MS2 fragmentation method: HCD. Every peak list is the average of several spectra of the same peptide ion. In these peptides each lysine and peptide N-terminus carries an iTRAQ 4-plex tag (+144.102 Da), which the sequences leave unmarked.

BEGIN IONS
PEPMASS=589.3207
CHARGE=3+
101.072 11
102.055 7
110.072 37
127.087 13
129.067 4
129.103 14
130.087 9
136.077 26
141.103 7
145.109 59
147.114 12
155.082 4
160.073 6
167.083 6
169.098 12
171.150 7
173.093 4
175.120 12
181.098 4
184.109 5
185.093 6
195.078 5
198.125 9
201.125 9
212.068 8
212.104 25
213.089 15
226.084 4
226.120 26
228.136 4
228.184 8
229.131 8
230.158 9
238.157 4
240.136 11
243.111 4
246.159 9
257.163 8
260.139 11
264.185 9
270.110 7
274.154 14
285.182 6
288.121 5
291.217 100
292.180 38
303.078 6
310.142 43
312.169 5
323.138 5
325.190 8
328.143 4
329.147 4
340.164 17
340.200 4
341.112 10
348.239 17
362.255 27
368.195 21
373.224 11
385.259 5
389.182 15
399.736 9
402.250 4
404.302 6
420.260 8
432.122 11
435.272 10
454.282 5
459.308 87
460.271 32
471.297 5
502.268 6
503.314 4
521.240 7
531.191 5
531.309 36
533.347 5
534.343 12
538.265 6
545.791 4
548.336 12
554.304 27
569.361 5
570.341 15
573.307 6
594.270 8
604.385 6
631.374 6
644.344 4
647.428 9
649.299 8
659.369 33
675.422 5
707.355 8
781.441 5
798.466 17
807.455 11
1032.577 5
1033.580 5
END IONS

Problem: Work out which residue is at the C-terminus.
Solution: K, lysine.

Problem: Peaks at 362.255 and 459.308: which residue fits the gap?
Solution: Between the peaks lies a gap of 97.053, matching proline (P), for which the residue mass is 97.053.

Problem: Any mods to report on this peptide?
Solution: No, none.

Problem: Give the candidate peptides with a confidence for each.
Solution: FPAAQPPDPNQPAK (prob. 99%)

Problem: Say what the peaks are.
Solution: 291.217: y1, 362.255: y2, 459.308: y3, 230.158: y3²⁺, 798.466: y6, 399.736: y6²⁺, 554.304: y9²⁺, 292.180: b1, 460.271: b3, 531.309: b4, 659.369: b5, 569.361: y4-H2O, 570.341: y4-NH3, 781.441: y6-NH3, 545.791: y9-NH3²⁺, 264.185: a1, 503.314: a4, 631.374: a5, 240.136: PAA internal, 310.142: PPD internal, 340.164: PNQ internal, 368.195: PAAQ internal, 521.240: PPDPN internal, 649.299: PPDPNQ internal, 101.072: imm Q, 145.109: tag ion

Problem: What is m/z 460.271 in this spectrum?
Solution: m/z 460.271 represents b3, namely the first 3 residues (FPA), charge 1+.

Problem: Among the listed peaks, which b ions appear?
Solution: b1, b3, b4 and b5.